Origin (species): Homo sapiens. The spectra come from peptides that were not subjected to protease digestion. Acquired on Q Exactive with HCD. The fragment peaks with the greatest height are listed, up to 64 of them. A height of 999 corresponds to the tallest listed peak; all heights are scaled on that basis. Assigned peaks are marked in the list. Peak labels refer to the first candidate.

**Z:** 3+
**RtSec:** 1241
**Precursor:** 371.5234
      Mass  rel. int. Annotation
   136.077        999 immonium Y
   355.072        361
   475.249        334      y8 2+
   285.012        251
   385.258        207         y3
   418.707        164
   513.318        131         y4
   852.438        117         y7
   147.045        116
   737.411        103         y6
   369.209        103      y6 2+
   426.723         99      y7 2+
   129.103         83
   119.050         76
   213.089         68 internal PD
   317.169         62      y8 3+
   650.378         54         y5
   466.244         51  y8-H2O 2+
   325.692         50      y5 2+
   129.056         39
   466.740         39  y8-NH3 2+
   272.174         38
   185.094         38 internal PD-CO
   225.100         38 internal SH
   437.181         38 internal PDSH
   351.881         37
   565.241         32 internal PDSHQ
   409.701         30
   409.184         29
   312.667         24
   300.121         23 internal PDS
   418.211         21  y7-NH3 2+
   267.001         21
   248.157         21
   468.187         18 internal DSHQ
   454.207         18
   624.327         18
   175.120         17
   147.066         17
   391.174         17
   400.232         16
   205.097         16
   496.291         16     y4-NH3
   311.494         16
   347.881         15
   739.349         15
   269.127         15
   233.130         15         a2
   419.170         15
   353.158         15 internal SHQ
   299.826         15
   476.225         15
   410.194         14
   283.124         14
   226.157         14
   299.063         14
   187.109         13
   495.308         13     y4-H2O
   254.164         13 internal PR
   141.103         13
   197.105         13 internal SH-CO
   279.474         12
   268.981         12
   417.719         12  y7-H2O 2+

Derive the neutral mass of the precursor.
It comes to 1111.548 Da, via (m/z − 1.00728) × 3.

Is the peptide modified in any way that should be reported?
No, nothing to report.

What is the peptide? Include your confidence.
YPDSHQPRI - 99%